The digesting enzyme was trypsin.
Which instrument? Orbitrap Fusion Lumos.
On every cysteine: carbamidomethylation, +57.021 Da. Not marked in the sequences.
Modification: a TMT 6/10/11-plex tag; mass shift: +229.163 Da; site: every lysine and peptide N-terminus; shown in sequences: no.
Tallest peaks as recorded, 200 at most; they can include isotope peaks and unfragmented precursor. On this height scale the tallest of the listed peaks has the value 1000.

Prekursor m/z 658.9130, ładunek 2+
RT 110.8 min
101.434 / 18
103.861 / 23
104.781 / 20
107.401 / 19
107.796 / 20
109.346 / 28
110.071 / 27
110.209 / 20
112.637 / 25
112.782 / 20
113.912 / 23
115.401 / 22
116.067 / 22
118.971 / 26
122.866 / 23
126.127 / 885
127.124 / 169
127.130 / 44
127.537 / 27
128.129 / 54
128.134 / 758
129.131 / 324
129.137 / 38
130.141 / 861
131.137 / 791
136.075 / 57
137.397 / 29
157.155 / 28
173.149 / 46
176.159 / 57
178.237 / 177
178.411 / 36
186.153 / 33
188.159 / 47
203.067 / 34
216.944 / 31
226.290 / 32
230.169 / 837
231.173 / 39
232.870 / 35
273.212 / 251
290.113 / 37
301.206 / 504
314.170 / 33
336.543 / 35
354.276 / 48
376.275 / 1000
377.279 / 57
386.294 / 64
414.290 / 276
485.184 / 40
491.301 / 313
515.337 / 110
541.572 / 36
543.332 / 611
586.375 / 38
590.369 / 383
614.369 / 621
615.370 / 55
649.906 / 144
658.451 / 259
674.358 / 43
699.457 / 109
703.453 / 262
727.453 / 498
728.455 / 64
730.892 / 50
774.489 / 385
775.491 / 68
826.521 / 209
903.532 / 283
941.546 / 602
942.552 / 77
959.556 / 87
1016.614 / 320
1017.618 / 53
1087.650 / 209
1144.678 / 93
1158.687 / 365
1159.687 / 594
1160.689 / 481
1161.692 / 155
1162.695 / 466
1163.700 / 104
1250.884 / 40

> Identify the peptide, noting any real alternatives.
ALEALVDK
Est. probability: 99%

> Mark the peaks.
126.127 (reporter); 127.124 (reporter); 127.130 (reporter); 128.129 (reporter); 128.134 (reporter); 129.131 (reporter); 129.137 (reporter); 130.141 (reporter); 131.137 (reporter); 230.169 (cleaved tag); 231.173 (cleaved tag isotope); 273.212 (a1); 301.206 (b1); 314.170 (int. LEA); 376.275 (y1); 377.279 (y1 isotope); 386.294 (a2); 414.290 (b2); 491.301 (y2); 515.337 (a3); 543.332 (b3); 586.375 (a4); 590.369 (y3); 614.369 (b4); 615.370 (b4 isotope); 649.906 (p-H2O 2+); 699.457 (a5); 703.453 (y4); 727.453 (b5); 728.455 (b5 isotope); 774.489 (y5); 775.491 (y5 isotope); 826.521 (b6); 903.532 (y6); 941.546 (b7); 942.552 (b7 isotope); 1016.614 (y7); 1017.618 (y7 isotope)